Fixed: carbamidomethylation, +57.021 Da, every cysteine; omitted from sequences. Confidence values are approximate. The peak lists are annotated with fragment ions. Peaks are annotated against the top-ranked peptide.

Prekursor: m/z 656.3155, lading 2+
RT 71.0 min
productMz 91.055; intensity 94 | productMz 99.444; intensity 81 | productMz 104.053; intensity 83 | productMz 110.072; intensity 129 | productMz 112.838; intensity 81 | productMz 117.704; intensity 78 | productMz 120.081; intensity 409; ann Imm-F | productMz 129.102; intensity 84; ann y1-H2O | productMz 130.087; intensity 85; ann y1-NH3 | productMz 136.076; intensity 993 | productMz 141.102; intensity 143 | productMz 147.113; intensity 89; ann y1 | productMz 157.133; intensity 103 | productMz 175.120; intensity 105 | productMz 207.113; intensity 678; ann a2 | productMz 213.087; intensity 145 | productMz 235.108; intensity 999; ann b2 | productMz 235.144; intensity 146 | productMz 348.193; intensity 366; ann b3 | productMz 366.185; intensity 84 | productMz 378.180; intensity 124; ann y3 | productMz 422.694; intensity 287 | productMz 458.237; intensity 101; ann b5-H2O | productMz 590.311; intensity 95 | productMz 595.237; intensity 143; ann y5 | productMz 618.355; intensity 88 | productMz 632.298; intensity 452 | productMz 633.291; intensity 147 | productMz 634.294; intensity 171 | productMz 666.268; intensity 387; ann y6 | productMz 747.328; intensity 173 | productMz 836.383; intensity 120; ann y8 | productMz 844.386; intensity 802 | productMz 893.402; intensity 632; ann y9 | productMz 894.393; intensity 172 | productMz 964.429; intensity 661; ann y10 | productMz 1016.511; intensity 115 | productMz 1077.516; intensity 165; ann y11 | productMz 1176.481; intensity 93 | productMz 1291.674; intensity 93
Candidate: SFLAGGIAGCCAK
Estimated probability: 99%
Molecular formula: C55H90N16O17S2; Calculated monoisotopic mass: 1310.6111 Da; Error: +4.1 ppm; Bond coverage: 8 of 12; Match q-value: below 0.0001; Source protein: Solute carrier family 25 member 16 (Slc25a16, Q8C0K5); Species: Mus musculus; Neutral mass: 1310.616 Da

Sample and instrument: Origin (species): Mus musculus. Conditions of this sample: strain: RENCA; tumor type: renal cancer; extract: membrane-enriched fraction. The protease here was trypsin. Spectra from Q Exactive, fragmentation method HCD.